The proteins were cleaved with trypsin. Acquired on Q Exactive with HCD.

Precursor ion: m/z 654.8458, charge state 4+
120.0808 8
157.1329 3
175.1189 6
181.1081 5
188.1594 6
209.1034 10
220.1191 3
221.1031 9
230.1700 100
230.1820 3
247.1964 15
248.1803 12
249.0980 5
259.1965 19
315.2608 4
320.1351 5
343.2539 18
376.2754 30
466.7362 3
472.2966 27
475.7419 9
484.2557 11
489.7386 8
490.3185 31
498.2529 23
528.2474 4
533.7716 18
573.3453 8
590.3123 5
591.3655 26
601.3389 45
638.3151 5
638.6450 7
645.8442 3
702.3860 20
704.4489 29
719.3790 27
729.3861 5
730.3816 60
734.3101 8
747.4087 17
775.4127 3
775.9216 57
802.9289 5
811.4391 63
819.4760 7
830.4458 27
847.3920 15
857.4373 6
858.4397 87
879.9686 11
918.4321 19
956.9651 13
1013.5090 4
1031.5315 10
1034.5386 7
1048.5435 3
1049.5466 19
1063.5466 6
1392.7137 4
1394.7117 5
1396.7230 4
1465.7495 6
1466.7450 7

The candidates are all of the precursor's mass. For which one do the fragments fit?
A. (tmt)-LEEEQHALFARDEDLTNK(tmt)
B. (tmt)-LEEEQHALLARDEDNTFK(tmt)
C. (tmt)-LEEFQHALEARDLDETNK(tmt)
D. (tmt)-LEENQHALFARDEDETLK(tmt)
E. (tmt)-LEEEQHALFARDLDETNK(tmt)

The answer is A. Matched b and y ions stand at 22 for A, 13 for B, 9 for C, 4 for D and 18 for E.

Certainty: 0.99
Fragment annotation: y1 +K(tmt) at 376.2754, y2 +N at 490.3185, y3 +T at 591.3655, y4 +L at 704.4489, y5 +D at 819.4760, y7 +DE at 1063.5466, y9++ +AR at 645.8442, y10++ +F at 719.3790, y11++ +L at 775.9216, y12++ +A at 811.4391, y13++ +H at 879.9686, b1 +(tmt)-L at 343.2539, b2 +E at 472.2966, b3 +E at 601.3389, b4 +E at 730.3816, b5 +Q at 858.4397, b6++ +H at 498.2529, b7++ +A at 533.7716, b8++ +L at 590.3123, b14++ at 956.9651, b14+++ at 638.3151, b15++ +L at 1013.5090, y12-NH3++ at 802.9289, b6-NH3++ at 489.7386, a1 at 315.2608, a3 at 573.3453, a4 at 702.3860, a5 at 830.4458, int(HA-CO) at 181.1081, int(HA) at 209.1034, F immonium at 120.0808, cleaved tag at 230.1700, b14+++ 13C at 638.6450